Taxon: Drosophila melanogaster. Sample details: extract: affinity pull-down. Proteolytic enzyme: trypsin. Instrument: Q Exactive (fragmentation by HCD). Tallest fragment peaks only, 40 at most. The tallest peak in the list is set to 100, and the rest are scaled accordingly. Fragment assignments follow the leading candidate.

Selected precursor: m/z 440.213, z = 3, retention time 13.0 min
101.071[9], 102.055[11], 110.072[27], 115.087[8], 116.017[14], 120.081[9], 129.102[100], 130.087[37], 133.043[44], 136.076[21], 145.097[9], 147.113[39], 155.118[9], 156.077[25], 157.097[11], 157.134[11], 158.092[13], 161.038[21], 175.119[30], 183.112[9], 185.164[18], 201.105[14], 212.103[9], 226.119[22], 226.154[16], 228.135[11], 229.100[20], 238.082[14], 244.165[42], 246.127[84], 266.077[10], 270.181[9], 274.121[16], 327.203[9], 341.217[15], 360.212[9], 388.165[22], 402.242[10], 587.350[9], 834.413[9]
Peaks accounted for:
147.11,y1
244.17,y2
587.35,y5
834.41,y7
274.12,b2
388.17,b3
129.10,y1-H2O
130.09,y1-NH3
226.15,y2-H2O
133.04,a1
246.13,a2
Match: C[+57.0215]INPSC[+57.0215]TNKPK
Confidence: secure
Close rivals: none found
Modified residues: carbamidomethylation on C1 and carbamidomethylation on C6 | Formula: C53H91N17O18S2 | Calculated mass: 1317.6169 Da | Intensity explained: 51% | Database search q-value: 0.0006 | Precursor neutral mass: 1317.617 Da | Stretches of unproven order: C1-I2, S5-C6, T7-K9